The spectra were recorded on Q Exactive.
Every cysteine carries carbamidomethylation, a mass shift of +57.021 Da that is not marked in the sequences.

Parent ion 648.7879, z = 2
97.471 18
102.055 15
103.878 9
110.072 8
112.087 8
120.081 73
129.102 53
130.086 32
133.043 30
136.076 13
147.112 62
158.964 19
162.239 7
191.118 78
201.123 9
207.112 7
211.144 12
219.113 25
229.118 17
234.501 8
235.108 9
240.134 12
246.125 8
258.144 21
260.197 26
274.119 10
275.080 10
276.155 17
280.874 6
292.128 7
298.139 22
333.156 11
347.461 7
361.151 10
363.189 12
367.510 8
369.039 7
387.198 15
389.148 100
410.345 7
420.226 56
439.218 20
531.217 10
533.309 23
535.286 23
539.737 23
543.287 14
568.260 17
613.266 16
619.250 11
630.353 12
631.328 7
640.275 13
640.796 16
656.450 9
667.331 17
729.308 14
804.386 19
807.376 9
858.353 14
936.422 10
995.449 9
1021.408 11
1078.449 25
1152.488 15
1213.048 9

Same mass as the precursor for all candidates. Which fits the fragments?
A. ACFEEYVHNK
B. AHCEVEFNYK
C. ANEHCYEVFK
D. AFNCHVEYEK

Best fit: D
Totals of matched b and y ions: 2 for A, 2 for B, 2 for C and 14 for D.

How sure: almost certain
Labelled peaks: 102.06 [E immonium] | 110.07 [H immonium] | 120.08 [F immonium] | 129.10 [y1-18] | 130.09 [y1-17] | 133.04 [C(cam) immonium] | 136.08 [Y immonium] | 147.11 [y1] | 191.12 [a2] | 201.12 [internal-VE-28] | 219.11 [b2] | 229.12 [internal-VE] | 258.14 [y2-18] | 275.08 [internal-NC] | 276.16 [y2] | 333.16 [b3] | 439.22 [y3] | 531.22 [y8-17(2+)] | 539.74 [y8(2+)] | 568.26 [y4] | 613.27 [y9(2+)] | 640.28 [parent-17(2+)] | 667.33 [y5] | 729.31 [b6] | 804.39 [y6] | 858.35 [b7] | 1021.41 [b8] | 1078.45 [y8]